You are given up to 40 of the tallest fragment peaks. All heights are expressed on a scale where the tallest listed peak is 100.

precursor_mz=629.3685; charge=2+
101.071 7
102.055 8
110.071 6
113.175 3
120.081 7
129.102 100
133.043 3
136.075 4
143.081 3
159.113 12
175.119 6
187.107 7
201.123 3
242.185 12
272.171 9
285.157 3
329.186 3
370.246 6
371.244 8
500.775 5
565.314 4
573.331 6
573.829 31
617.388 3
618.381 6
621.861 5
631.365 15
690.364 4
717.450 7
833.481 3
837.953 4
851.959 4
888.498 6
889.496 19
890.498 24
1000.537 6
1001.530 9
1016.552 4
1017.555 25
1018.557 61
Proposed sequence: IKQGDVFVVPR
ID confidence: highly likely
Calculated mass: 1256.7241 Da
Matched intensity: 15%
Bonds covered: 6 of 10
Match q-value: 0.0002
Order not shown by the fragments: I1-K2, G4-V6, F7-V8
Peak annotations:
175.12  y1
272.17  y2
371.24  y3
617.39  y5
888.50  y8
1016.55  y9
242.19  b2
370.25  b3
101.07  immonium Q
120.08  immonium F

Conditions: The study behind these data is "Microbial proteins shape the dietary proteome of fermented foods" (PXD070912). The sample: material: tempeh; extract: SDS lysate, S-Trap tryptic peptides. Proteins were subjected to digestion with trypsin. The measurements used Orbitrap Exploris 480 as the mass spectrometer and HCD for fragmentation.